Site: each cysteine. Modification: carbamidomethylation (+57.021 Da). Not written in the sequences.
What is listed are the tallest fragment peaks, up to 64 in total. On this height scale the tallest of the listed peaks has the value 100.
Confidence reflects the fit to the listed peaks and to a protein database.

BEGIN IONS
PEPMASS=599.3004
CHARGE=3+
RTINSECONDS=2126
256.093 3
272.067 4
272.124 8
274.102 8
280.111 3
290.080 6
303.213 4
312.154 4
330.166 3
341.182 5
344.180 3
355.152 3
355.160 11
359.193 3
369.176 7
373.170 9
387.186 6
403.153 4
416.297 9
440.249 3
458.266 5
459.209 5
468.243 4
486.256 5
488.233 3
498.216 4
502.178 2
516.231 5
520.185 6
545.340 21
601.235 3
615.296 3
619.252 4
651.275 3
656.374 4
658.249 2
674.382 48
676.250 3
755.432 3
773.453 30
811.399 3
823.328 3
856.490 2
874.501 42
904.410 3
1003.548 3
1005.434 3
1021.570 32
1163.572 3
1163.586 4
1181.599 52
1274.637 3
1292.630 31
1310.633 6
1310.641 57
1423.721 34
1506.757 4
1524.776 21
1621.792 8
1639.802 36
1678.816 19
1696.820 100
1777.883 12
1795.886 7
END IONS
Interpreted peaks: 256.093: int. GDT-H2O; 272.124: b3; 274.102: int. GDT; 290.080: int. EC; 303.213: y2; 312.154: int. DTI-H2O; 330.166: int. DTI; 344.180: int. TIE; 355.160: b4-H2O; 373.170: b4; 387.186: int. GDTI; 416.297: y3; 459.209: int. DTIE; 468.243: b5-H2O; 486.256: b5; 545.340: y4; 615.296: b6; 656.374: y5-H2O; 674.382: y5; 755.432: y6-H2O; 773.453: y6; 811.399: b14++; 856.490: y7-H2O; 874.501: y7; 1003.548: y8-H2O; 1005.434: b9-H2O; 1021.570: y8; 1163.586: y9-H2O; 1181.599: y9; 1292.630: y10-H2O; 1310.641: y10; 1423.721: y11; 1506.757: y12-H2O; 1524.776: y12; 1621.792: b14; 1639.802: y13; 1678.816: y14-H2O; 1696.820: y14; 1795.886: p
ID: VGDTIECFTVEEIKR, probability 99%
Modified residues: only the fixed ones
Formula: C77H126N20O27S
Calculated monoisotopic mass: 1794.8822 Da
Precursor error: -1.6 ppm
Bonds covered: 14 of 14
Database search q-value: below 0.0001
Source protein: Translation initiation factor IF-2 (infB, Q9AC25)
Residues: 992-1006
Residues the ladder does not order: none

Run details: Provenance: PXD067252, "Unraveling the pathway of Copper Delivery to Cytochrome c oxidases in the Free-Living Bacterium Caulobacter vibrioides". The sample analysed here came from Caulobacter vibrioides NA1000. The sample: strain: NA1000; material: whole cells. Digest: trypsin. MS instrument: timsTOF Pro.